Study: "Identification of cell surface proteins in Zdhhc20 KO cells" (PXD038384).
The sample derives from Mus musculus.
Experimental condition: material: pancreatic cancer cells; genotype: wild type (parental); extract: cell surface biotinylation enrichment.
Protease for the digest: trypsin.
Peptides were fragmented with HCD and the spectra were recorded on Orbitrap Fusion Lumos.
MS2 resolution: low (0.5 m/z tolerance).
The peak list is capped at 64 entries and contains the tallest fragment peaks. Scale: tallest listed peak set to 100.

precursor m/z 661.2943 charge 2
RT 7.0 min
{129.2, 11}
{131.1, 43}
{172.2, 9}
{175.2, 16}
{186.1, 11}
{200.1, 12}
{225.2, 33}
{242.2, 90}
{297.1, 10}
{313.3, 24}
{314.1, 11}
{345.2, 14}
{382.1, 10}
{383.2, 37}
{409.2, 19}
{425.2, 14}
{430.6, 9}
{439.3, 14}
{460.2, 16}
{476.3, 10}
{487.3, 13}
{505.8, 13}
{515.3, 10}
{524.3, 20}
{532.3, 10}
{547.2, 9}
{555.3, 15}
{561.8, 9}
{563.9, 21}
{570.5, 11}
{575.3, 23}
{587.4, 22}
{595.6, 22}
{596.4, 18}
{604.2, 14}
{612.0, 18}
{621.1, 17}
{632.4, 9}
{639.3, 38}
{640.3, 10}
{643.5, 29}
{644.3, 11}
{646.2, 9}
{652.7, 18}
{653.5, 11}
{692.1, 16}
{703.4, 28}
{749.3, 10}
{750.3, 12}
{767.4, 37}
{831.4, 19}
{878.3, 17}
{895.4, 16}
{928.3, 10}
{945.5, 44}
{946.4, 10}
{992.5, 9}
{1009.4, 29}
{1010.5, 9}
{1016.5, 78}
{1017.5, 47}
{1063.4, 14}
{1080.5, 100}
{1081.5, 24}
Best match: IQANQQDDSM(ox)R (prob. 99%)
Modifications: oxidation on M10
Calculated mass: 1320.5728 Da
Precursor mass error: +0.9 ppm
Intensity explained: 38%
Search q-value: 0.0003
Source protein: Lipolysis-stimulated lipoprotein receptor (Lsr, Q99KG5)
Position in protein: 336-346
Residues the ladder does not order: I1-Q2, S9-M10
Fragment assignments:
{129.2, 11} [?]
{131.1, 43} [?]
{172.2, 9} [?]
{175.2, 16} [y1]
{186.1, 11} [?]
{200.1, 12} [?]
{225.2, 33} [b2-NH3]
{242.2, 90} [b2]
{297.1, 10} [?]
{313.3, 24} [b3]
{314.1, 11} [?]
{345.2, 14} [?]
{382.1, 10} [?]
{383.2, 37} [?]
{409.2, 19} [y3]
{425.2, 14} [?]
{430.6, 9} [?]
{439.3, 14} [?]
{460.2, 16} [?]
{476.3, 10} [?]
{487.3, 13} [?]
{505.8, 13} [?]
{515.3, 10} [?]
{524.3, 20} [y4]
{532.3, 10} [?]
{547.2, 9} [?]
{555.3, 15} [b5]
{561.8, 9} [?]
{563.9, 21} [?]
{570.5, 11} [?]
{575.3, 23} [?]
{587.4, 22} [?]
{595.6, 22} [?]
{596.4, 18} [?]
{604.2, 14} [?]
{612.0, 18} [?]
{621.1, 17} [?]
{632.4, 9} [?]
{639.3, 38} [y5]
{640.3, 10} [y5 isotope]
{643.5, 29} [?]
{644.3, 11} [?]
{646.2, 9} [?]
{652.7, 18} [?]
{653.5, 11} [?]
{692.1, 16} [?]
{703.4, 28} [?]
{749.3, 10} [?]
{750.3, 12} [y6-NH3]
{767.4, 37} [y6]
{831.4, 19} [?]
{878.3, 17} [?]
{895.4, 16} [y7]
{928.3, 10} [?]
{945.5, 44} [?]
{946.4, 10} [?]
{992.5, 9} [y8-NH3]
{1009.4, 29} [y8]
{1010.5, 9} [y8 isotope]
{1016.5, 78} [?]
{1017.5, 47} [?]
{1063.4, 14} [y9-NH3]
{1080.5, 100} [y9]
{1081.5, 24} [y9 isotope]